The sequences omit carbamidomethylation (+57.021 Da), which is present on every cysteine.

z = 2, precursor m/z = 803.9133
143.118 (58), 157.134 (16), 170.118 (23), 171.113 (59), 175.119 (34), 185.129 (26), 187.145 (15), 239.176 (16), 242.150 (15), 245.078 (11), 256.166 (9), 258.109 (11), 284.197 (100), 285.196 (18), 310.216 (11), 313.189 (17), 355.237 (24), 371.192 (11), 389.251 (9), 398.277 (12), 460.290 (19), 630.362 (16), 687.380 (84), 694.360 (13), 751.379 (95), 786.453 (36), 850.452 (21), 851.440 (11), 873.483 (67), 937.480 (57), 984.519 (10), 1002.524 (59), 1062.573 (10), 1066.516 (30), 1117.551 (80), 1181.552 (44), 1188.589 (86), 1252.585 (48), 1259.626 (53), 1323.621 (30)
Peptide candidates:
#1 GILAADESVGSM[Oxidation]AK[hydroxyisobutyryl]R | 0.90
Modified residues: oxidation on M12 and hydroxyisobutyrylation on K14 | Chemical formula: C66H115N19O25S | Precursor mass error: +5.5 ppm | Bonds covered: 12 of 14 | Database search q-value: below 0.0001 | Source protein: Fructose-bisphosphate aldolase C (Aldoc, P05063) | Residues: 29-43 | Measured neutral mass: 1605.812 Da | Order not fixed by the main ion series: G1-I2, S11-M12
Fragment assignments:
143.118 58 a2
157.134 16 LA-CO internal
170.118 23 none
171.113 59 b2
175.119 34 y1
185.129 26 LA internal
187.145 15 none
239.176 16 none
242.150 15 none
245.078 11 DE internal
256.166 9 LAA internal
258.109 11 AAD internal
284.197 100 b3
285.196 18 none
310.216 11 none
313.189 17 none
355.237 24 b4
371.192 11 LAAD internal
389.251 9 y2
398.277 12 none
460.290 19 y3
630.362 16 y5-CH4SO
687.380 84 y6-CH4SO
694.360 13 y5
751.379 95 y6
786.453 36 y7-CH4SO
850.452 21 y7
851.440 11 none
873.483 67 y8-CH4SO
937.480 57 y8
984.519 10 none
1002.524 59 y9-CH4SO
1062.573 10 none
1066.516 30 y9
1117.551 80 y10-CH4SO
1181.552 44 y10
1188.589 86 y11-CH4SO
1252.585 48 y11
1259.626 53 y12-CH4SO
1323.621 30 y12

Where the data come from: organism=Mus musculus. Protein cleavage by trypsin. The measurements used Q Exactive Plus as the mass spectrometer and HCD for fragmentation.